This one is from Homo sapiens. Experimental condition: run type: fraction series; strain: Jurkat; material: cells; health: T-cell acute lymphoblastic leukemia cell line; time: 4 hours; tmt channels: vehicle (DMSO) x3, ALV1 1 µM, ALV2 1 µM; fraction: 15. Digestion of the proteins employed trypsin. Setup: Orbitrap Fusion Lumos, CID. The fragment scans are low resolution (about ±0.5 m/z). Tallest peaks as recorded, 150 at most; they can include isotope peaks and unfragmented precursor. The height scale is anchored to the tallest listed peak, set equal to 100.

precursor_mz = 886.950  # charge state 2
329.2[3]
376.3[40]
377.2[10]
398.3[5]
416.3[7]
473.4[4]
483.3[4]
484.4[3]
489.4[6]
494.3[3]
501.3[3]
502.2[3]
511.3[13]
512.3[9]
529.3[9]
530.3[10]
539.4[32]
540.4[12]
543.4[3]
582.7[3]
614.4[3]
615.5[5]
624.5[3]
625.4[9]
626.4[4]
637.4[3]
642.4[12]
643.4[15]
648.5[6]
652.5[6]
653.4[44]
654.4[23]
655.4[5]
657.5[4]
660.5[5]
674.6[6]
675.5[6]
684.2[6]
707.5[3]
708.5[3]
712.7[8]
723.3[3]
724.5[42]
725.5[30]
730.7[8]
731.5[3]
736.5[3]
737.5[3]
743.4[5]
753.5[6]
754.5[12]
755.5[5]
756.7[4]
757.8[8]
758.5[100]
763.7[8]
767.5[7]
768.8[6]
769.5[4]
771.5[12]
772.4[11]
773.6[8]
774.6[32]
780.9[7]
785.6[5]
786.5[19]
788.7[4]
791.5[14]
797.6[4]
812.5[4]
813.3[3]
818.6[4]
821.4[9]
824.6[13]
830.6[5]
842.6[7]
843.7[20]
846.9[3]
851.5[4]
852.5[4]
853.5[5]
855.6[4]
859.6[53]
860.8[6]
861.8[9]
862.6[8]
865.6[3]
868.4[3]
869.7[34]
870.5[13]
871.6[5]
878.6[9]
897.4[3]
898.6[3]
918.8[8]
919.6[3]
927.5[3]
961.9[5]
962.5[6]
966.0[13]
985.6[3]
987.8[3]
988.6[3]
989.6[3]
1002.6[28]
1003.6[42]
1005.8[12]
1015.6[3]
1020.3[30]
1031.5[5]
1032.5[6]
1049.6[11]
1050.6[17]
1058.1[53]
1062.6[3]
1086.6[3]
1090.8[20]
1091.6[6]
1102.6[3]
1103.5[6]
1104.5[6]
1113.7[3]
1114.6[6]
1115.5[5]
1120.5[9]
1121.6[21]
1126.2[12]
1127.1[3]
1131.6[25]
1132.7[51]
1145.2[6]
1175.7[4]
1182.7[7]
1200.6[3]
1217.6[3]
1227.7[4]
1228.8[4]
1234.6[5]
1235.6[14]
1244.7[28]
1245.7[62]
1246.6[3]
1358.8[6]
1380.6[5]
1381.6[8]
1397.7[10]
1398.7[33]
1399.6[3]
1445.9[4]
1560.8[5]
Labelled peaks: 376.3 -> y1 +K[+229.1629], 539.4 -> y2 +Y, 653.4 -> y3 +N, 724.5 -> y4 +A, 1002.6 -> y6 +DY, 1131.6 -> y7 +E, 1244.7 -> y8 +L, 329.2 -> b3 +NVD, 416.3 -> b4 +S, 529.3 -> b5 +I, 642.4 -> b6 +L, 771.5 -> b7 +E, 1049.6 -> b9 +DY, 1120.5 -> b10 +A, 1234.6 -> b11 +N, 1397.7 -> b12 +Y, 707.5 -> y4-NH3, 985.6 -> y6-NH3, 1113.7 -> y7-H2O, 1114.6 -> y7-NH3, 1227.7 -> y8-NH3, 398.3 -> b4-H2O, 511.3 -> b5-H2O, 624.5 -> b6-H2O, 625.4 -> b6-NH3, 753.5 -> b7-H2O, 754.5 -> b7-NH3, 868.4 -> b8-H2O, 1031.5 -> b9-H2O, 1032.5 -> b9-NH3, 1102.6 -> b10-H2O, 1103.5 -> b10-NH3, 1217.6 -> b11-NH3, 501.3 -> a5, 377.2 -> y1 isotope, 540.4 -> y2 isotope, 626.4 -> b6-NH3 isotope, 654.4 -> y3 isotope, 755.5 -> b7-NH3 isotope, 1115.5 -> y7-NH3 isotope, 1228.8 -> y8-NH3 isotope
Candidate: NVDSILEDYANYK[+229.1629], secure
Formula: C76[13C]4H122N17[15N]O27 | Bond coverage: 9 of 12 | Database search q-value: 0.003 | Protein's organism: Homo sapiens | Observed mass: 1771.885 Da